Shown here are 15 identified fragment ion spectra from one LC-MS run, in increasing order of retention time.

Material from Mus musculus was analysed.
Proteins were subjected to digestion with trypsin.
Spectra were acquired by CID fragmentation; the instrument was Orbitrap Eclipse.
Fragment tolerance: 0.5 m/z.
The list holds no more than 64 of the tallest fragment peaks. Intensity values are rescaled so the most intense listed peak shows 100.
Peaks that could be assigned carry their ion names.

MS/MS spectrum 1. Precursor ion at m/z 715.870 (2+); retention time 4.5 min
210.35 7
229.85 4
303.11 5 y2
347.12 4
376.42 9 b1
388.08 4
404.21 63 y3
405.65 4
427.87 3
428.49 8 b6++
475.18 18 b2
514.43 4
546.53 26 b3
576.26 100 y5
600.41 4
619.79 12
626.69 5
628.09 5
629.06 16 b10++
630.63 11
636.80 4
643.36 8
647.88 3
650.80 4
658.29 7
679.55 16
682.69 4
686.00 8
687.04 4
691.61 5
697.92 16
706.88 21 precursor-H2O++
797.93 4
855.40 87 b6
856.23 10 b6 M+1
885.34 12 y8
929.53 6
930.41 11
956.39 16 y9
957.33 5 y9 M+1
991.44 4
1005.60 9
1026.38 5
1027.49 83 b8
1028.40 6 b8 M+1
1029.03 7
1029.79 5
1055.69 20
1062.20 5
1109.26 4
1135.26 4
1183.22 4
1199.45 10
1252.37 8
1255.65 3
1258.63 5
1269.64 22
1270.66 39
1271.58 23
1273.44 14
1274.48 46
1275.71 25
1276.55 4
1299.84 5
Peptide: [+304.2071]-AVAHGDGDTQR
How sure: high
Close rivals: none

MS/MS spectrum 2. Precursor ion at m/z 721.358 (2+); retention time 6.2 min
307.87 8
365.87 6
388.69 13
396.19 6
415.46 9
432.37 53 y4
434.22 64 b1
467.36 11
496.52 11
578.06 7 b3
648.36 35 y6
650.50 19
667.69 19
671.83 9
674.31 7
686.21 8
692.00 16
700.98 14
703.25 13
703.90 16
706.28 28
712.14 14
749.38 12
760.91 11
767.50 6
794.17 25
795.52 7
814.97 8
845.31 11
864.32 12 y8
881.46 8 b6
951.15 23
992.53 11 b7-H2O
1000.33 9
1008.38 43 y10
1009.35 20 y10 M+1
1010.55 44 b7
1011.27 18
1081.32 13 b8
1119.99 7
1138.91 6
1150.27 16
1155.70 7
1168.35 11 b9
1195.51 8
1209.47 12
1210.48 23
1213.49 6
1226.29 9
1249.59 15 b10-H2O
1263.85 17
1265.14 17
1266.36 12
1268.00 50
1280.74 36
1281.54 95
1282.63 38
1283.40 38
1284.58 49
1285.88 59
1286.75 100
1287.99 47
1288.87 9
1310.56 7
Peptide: [+304.2071]-EGSSESEASVR
How sure: high
Close rivals: none

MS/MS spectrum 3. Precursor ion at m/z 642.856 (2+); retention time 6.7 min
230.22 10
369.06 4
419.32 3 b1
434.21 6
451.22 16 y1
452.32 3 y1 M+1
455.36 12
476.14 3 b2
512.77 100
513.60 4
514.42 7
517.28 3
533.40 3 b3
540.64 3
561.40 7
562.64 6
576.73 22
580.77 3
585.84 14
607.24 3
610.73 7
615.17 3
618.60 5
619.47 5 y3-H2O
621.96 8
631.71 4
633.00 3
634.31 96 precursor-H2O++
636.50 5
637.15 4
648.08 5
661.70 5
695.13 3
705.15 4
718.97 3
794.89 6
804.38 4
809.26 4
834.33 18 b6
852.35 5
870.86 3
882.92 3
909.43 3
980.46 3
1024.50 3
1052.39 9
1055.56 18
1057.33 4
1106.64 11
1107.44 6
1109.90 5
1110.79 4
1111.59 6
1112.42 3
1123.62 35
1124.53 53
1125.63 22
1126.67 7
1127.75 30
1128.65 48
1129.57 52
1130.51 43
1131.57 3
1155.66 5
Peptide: [+304.2071]-NGGDGEK[+304.2071]
How sure: high
Close rivals: none

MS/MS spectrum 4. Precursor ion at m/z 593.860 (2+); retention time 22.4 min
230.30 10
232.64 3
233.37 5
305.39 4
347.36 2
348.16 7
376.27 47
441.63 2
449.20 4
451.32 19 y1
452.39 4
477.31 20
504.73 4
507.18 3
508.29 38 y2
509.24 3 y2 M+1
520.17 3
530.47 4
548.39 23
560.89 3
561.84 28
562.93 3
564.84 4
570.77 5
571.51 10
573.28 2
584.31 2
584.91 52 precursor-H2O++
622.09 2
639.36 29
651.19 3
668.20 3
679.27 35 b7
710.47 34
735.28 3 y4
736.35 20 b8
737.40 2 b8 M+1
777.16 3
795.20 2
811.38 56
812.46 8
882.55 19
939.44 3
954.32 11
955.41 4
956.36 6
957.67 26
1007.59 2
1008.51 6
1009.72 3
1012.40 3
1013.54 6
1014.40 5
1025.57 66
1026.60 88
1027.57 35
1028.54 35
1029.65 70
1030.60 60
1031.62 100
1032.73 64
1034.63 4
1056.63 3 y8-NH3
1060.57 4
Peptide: [+42.0106]-APAGILNGK[+304.2071]
How sure: fairly high
Close rivals: none

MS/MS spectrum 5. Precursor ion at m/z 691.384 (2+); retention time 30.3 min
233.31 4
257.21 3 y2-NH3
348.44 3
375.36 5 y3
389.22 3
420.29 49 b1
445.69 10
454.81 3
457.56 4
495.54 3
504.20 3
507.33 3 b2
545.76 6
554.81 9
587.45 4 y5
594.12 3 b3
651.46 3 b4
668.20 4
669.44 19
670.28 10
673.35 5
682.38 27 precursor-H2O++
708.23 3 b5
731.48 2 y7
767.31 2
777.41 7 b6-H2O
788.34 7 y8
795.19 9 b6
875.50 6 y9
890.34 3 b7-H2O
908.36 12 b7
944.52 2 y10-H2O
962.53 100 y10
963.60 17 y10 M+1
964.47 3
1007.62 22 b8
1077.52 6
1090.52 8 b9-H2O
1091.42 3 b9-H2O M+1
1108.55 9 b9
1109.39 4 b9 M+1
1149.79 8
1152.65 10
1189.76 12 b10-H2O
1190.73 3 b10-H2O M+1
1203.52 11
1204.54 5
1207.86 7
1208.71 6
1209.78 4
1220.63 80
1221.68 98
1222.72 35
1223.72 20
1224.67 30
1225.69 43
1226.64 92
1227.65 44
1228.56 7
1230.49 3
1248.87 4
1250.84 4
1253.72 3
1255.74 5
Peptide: [+304.2071]-DSSGGSLVTVR
How sure: high
Close rivals: none

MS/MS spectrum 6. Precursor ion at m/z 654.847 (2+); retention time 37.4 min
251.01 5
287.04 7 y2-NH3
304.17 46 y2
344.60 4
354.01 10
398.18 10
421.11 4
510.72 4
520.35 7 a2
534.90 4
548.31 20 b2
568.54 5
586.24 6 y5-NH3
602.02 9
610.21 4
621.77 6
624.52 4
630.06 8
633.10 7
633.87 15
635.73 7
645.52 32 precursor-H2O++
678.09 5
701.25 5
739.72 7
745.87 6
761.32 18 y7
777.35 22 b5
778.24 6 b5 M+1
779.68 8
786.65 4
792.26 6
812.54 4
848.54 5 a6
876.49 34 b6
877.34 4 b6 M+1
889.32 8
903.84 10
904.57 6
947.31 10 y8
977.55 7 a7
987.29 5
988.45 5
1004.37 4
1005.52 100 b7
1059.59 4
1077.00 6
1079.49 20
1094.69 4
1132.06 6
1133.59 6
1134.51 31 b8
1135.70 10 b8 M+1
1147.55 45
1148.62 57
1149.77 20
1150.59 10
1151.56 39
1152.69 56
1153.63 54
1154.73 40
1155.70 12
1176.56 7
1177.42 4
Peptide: [+304.2071]-GWSAAVEER
How sure: high
Close rivals: none

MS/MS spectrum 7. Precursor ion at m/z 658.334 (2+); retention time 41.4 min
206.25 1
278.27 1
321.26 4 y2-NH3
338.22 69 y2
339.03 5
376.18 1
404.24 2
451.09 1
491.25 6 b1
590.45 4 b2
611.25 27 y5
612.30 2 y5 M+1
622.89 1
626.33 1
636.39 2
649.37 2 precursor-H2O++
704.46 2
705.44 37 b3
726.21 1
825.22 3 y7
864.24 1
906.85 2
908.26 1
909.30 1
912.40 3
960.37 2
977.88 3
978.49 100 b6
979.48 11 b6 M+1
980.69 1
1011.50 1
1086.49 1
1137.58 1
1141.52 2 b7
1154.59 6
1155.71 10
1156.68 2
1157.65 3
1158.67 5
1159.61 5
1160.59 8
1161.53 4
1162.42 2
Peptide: [+304.2071]-WVDGTDYR
How sure: high
Close rivals: none

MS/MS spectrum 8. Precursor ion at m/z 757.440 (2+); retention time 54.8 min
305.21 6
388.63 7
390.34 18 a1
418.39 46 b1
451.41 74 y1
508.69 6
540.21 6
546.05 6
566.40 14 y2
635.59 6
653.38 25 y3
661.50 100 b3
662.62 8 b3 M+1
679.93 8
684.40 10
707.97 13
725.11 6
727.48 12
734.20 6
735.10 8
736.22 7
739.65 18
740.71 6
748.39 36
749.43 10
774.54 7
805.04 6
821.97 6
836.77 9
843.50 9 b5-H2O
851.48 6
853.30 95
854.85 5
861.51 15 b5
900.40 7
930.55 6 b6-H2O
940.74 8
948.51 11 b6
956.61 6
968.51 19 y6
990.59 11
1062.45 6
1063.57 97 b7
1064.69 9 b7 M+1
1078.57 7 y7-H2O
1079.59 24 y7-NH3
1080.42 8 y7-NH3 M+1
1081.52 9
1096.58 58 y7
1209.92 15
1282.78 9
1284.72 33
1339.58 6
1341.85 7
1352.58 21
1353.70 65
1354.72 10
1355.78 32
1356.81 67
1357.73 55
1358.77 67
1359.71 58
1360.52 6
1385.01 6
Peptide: [+304.2071]-IQDSLSDK[+304.2071]
How sure: fairly high
Close rivals: none

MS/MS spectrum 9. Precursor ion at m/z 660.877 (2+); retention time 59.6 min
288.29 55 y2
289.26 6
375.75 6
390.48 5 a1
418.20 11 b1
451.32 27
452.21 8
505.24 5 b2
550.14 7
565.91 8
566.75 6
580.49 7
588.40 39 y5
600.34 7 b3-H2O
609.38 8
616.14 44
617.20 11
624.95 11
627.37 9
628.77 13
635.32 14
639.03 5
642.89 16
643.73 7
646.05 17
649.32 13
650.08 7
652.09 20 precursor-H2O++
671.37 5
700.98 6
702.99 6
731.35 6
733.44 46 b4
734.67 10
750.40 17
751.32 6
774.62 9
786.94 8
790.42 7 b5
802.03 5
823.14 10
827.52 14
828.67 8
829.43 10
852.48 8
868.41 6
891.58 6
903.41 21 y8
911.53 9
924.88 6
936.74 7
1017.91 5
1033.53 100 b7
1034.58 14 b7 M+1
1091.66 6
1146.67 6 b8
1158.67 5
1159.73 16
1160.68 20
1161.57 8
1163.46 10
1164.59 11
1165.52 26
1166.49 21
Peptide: [+304.2071]-ISIDGQDIR
How sure: high
Close rivals: none

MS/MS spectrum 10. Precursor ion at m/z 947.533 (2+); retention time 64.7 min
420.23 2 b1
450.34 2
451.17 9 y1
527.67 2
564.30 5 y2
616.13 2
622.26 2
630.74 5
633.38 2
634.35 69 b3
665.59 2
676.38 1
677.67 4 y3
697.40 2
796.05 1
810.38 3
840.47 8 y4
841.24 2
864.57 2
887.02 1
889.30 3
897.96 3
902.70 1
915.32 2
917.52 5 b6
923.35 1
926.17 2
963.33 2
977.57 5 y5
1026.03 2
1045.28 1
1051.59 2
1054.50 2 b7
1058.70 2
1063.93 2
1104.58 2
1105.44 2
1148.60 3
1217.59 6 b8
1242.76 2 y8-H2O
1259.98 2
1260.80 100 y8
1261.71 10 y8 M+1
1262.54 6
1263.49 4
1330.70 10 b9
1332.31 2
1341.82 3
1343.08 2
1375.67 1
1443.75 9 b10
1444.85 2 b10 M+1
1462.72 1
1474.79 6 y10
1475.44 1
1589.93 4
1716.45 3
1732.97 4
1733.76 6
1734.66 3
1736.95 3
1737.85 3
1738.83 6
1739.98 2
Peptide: [+304.2071]-DVDPGEHYIIK[+304.2071]
How sure: high
Close rivals: none

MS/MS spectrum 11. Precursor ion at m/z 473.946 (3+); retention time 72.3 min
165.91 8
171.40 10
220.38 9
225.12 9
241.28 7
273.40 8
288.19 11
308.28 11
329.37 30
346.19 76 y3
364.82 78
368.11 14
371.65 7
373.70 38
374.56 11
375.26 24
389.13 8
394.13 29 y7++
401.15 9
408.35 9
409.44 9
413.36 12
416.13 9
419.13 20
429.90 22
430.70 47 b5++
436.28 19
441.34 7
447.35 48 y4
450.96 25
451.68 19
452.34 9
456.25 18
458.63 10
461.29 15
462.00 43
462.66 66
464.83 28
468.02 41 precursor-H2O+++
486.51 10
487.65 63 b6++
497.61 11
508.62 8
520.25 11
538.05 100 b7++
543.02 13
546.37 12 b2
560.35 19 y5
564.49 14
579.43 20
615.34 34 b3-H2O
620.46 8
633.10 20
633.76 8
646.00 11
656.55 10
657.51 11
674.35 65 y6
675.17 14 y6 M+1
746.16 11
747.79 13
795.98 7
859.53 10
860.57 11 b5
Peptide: [+304.2071]-LQSLNLTGNR
How sure: high
Close rivals: none

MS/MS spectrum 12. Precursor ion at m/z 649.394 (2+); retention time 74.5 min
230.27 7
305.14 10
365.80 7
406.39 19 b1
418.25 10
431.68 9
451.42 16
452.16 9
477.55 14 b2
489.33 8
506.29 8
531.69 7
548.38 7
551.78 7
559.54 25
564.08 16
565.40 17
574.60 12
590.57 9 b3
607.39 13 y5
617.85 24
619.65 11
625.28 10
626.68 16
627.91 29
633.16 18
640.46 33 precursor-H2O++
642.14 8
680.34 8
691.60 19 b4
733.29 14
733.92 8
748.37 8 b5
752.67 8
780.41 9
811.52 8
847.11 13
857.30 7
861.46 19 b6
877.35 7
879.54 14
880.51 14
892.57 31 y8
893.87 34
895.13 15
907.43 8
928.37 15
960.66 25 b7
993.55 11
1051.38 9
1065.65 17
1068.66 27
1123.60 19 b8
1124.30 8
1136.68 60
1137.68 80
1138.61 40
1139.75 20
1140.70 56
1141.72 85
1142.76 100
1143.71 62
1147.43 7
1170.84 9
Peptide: [+304.2071]-TAITGLVYR
How sure: fairly high
Close rivals: none

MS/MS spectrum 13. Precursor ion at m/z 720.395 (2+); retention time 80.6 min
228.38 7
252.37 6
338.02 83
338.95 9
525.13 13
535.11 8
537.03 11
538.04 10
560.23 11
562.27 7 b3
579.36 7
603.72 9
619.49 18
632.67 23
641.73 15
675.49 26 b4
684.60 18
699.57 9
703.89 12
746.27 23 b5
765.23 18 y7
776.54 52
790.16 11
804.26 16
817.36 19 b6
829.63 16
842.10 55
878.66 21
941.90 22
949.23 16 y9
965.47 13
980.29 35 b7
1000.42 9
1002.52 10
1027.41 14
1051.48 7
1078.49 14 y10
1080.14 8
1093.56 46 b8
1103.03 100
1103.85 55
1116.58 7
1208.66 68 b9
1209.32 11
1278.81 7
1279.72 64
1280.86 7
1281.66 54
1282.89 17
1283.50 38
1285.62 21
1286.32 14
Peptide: [+304.2071]-GEALAAYLDGR
How sure: high
Close rivals: none

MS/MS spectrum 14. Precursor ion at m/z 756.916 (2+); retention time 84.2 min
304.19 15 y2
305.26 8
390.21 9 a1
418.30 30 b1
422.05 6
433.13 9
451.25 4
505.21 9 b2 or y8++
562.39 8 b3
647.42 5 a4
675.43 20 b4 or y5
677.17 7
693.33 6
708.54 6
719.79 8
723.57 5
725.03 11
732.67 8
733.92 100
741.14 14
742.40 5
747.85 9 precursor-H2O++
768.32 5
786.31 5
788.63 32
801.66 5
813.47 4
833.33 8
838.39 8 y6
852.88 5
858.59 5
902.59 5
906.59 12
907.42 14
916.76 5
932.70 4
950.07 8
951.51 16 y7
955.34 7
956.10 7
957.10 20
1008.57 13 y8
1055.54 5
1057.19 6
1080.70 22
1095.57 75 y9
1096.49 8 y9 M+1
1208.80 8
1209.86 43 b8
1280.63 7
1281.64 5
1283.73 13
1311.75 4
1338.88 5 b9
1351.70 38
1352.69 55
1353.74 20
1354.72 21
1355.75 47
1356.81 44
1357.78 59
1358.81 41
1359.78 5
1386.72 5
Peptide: [+304.2071]-ISGLYEEIER
How sure: high
Close rivals: none

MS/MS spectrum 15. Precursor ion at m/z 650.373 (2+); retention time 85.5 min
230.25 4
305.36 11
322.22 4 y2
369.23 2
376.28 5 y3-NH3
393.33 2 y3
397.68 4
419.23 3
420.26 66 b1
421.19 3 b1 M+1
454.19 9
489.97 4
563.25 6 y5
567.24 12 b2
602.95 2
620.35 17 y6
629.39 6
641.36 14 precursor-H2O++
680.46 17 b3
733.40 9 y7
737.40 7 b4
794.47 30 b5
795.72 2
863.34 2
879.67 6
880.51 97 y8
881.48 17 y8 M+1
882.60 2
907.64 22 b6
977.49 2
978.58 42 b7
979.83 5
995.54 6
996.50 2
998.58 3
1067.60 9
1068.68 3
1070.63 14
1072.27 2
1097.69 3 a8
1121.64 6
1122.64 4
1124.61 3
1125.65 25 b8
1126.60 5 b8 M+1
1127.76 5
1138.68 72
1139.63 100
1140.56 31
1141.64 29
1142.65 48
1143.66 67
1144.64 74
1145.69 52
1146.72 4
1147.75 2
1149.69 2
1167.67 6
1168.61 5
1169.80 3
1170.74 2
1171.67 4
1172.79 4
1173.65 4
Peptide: [+304.2071]-DFLGGLAFR
How sure: high
Close rivals: none